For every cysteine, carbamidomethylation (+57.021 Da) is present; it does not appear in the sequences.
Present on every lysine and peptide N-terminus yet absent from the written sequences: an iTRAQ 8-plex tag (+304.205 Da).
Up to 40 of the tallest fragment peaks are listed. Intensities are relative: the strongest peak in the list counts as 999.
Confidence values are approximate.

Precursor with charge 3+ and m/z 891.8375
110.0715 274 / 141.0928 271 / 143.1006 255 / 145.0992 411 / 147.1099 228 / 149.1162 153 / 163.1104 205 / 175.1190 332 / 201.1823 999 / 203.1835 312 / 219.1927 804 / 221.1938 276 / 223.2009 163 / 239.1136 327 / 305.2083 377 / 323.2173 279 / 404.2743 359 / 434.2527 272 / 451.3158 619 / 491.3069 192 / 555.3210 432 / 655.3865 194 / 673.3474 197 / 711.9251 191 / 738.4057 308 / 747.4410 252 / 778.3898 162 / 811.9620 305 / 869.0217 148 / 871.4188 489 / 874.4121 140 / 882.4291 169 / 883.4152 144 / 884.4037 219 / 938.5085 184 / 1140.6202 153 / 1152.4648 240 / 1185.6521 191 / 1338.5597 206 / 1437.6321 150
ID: EAGKDVTLAELTEEQK
Reliability: near certain
Molecular formula: C95[13C]21H197N28[15N]3O39
Calculated mass: 2672.5001 Da
Bond coverage: 8 of 15
Measured neutral mass: 2672.491 Da
Residues whose order the peaks leave open: A2-D5, V6-T7, T12-Q15
Matched peaks: 451.3158 [y1], 938.5085 [y5], 434.2527 [b1], 555.3210 [b5++], 655.3865 [b7++], 711.9251 [b8++], 747.4410 [b9++], 811.9620 [b10++]

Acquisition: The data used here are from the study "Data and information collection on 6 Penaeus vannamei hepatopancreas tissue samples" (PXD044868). Sample species: Penaeus vannamei. The sample: material: hepatopancreas; treatment: white spot syndrome virus infection; time: 12 h post infection. For digestion, trypsin was used. Instrument for these spectra: Q Exactive HF.